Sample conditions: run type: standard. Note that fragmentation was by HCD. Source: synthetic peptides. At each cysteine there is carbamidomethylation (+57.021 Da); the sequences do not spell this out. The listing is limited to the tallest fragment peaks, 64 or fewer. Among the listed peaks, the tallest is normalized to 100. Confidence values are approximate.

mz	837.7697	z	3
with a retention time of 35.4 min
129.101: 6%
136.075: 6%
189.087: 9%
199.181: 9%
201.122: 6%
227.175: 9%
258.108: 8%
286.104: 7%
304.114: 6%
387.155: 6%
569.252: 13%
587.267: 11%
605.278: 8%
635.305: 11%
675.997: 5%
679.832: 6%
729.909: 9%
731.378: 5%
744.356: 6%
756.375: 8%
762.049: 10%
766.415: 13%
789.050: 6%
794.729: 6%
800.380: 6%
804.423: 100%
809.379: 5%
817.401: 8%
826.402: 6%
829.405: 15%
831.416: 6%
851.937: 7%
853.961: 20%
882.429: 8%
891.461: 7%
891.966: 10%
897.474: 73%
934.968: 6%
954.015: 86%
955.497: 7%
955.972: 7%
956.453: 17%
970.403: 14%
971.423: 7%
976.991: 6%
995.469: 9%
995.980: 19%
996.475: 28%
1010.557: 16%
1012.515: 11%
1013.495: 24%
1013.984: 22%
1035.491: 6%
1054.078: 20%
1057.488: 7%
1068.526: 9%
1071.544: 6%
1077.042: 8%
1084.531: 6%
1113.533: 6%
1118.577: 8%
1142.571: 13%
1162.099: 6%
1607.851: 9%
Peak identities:
| m/z | ion |
|---|---|
| 1607.851 | y16 |
| 804.423 | y16^2 |
| 853.961 | y17^2 |
| 897.474 | y18^2 |
| 954.015 | y19^2 |
| 1010.557 | y20^2 |
| 1054.078 | y21^2 |
| 189.087 | b2 |
| 605.278 | b6 |
| 129.101 | y1-H2O |
| 201.122 | y2-NH3 |
| 258.108 | b3-H2O |
| 387.155 | b4-H2O |
| 587.267 | b6-H2O |
| 199.181 | int II-CO |
| 227.175 | int II |
| 286.104 | int SSE-H2O |
| 304.114 | int SSE |
| 136.075 | Imm-Y |
Potential peptides:
#1 TSSESIISVPASSTSGSPSRVIYAK	90%
Chemical formula: C107H179N29O40 | Monoisotopic mass: 2510.2864 Da | Intensity explained: 49%